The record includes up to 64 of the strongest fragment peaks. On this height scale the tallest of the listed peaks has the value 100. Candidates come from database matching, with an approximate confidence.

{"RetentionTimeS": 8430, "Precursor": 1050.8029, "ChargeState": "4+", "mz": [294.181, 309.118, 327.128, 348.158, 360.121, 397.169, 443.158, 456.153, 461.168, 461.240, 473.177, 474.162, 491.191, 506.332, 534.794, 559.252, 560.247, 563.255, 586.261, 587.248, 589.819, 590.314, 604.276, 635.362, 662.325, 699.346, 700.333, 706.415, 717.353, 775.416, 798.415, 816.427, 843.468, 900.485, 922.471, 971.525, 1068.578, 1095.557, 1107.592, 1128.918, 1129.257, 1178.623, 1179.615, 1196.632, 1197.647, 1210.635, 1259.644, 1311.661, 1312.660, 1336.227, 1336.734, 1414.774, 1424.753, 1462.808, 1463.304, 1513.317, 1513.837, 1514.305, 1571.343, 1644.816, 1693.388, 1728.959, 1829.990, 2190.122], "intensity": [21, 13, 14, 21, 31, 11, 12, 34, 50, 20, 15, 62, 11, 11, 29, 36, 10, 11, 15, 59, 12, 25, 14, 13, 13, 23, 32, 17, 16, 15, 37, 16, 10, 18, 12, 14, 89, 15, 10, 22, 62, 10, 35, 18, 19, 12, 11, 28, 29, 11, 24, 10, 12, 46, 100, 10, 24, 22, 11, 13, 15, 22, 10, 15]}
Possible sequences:
  QQSM[Oxidation]ILVPM[Oxidation]DTPGVTIVRPLTVFGYLDQPAGHAEVLFK (0.99)
Modified residues: oxidation on M4 and oxidation on M9; Chemical formula: C191H303N47O55S2; Precursor error: +0.6 ppm; Matched intensity: 75%; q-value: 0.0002; Order taken from the database: Q1-M4, P8-D10, P12-V14, T15-V17, R18-F23, G24-Y25, A33-E34, V35-L36, F37-K38
Peaks accounted for:
- y2, 294.181
- b3-NH3, 327.128
- SM[Oxidation]I internal, 348.158
- PM[Oxidation]D internal, 360.121
- PM[Oxidation]DT internal, 461.168
- SM[Oxidation]IL internal, 461.240
- b4-H2O, 473.177
- b4-NH3, 474.162
- b4, 491.191
- y4, 506.332
- y10++, 534.794
- PAGHAE internal, 563.255
- b5-H2O, 586.261
- b5-NH3, 587.248
- y11-H2O++, 589.819
- y11-NH3++, 590.314
- b5, 604.276
- b6-H2O, 699.346
- b6-NH3, 700.333
- y6, 706.415
- b6, 717.353
- b7-H2O, 798.415
- b7, 816.427
- y7, 843.468
- y8, 900.485
- y9, 971.525
- y10, 1068.578
- y31+++, 1128.918
- y31+++ iso1, 1129.257
- y11-H2O, 1178.623
- y21++, 1179.615
- y11, 1196.632
- y12, 1311.661
- y12 iso1, 1312.660
- y24++, 1336.227
- y24++ iso1, 1336.734
- y13, 1424.753
- y27++, 1462.808
- y27++ iso1, 1463.304
- y28++, 1513.317
- y15, 1644.816

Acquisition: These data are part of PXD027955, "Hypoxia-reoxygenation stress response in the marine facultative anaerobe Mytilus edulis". Sample: Mytilus edulis. Sample details: material: digestive gland mitochondria; extract: phosphoprotein enrichment; treatment: normoxic control. The protease used was trypsin. What were the spectra measured on? Q Exactive.